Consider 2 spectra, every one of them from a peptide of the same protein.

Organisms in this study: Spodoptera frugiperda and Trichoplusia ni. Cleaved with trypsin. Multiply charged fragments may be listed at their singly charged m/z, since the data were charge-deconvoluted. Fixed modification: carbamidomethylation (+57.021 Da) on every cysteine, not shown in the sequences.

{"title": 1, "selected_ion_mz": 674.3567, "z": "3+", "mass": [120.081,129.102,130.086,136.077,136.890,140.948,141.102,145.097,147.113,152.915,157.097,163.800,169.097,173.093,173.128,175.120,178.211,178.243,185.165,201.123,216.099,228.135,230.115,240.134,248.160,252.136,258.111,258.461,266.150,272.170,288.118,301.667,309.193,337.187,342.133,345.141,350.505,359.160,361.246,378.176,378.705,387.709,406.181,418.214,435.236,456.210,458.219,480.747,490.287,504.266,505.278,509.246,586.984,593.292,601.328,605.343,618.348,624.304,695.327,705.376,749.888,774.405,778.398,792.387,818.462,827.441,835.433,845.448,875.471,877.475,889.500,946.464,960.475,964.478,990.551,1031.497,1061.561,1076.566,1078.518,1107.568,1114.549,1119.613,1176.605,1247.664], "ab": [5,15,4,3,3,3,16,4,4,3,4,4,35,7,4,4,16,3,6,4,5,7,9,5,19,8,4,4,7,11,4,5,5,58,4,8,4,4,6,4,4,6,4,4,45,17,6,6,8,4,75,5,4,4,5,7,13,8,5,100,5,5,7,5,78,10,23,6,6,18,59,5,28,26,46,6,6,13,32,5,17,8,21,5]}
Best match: PAPAPAPATADATALSQEITK
ID confidence: confident
Other contenders: -
Annotation:
705.376 y(6)
818.462 y(7)
505.278 b(6)
889.500 y(8)
337.187 b(4)
990.551 y(9)
169.097 b(2)
960.475 b(11)
1176.605 y(11)
248.160 y(2)
1114.549 b(13)-H2O
456.210 int. PATAD
141.102 a(2)
129.102 y(1)-H2O
618.348 y(5)
827.441 b(10)-H2O
230.115 int. QE-CO
345.141 int. SQE
490.287 y(4)
173.093 int. AT
266.150 b(3)
361.246 y(3)
845.448 b(10)
1247.664 y(12)
309.193 a(4)
601.328 y(5)-NH3
216.099 int. SQ
240.134 int. APA
749.888 y(15)-H2O++
774.405 b(9)
201.123 int. LS
288.118 int. TAD
147.113 y(1)
173.128 int. LS-CO
145.097 int. AT-CO
258.111 int. QE
130.086 y(1)-NH3

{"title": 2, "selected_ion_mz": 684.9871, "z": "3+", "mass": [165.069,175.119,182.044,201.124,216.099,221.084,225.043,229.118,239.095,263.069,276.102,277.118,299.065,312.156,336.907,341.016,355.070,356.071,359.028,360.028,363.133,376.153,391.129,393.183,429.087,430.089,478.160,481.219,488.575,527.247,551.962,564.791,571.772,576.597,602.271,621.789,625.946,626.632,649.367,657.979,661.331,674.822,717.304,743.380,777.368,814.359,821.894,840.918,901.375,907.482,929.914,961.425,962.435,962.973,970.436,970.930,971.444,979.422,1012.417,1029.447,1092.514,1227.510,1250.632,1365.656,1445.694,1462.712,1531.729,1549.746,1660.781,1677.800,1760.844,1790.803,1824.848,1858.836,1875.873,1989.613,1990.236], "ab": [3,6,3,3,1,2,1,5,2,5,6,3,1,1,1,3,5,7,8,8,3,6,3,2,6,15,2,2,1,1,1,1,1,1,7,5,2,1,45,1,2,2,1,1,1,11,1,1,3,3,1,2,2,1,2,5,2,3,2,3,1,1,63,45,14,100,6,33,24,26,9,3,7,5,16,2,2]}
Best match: IDM[Oxidation]QSPN[Deamidated]GCLRDPTIYR
ID confidence: confident
Other contenders: -
Annotation:
1462.712 y(12)
1250.632 y(10)
1365.656 y(11)
649.367 y(5)
1549.746 y(13)
1677.800 y(14)
1660.781 y(14)-NH3
1875.873 y(16)-CH4SO
1445.694 y(12)-NH3
1760.844 y(15)-CH4SO
1824.848 y(15)
175.119 y(1)
1531.729 y(13)-H2O
376.153 b(3)
276.102 int. M[Oxidation]Q
263.069 int. DM[Oxidation]
229.118 b(2)
363.133 int. M[Oxidation]QS
391.129 int. DM[Oxidation]Q
201.124 a(2)
674.822 y(11)-NH3++
970.436 y(16)++
478.160 int. DM[Oxidation]QS
961.425 y(16)-H2O++
527.247 b(5)-CH4SO
216.099 int. QS
312.156 b(3)-CH4SO

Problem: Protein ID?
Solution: Bifunctional glutamate/proline--tRNA ligase (LOC113498448, A0A7E5W0U1, Trichoplusia ni).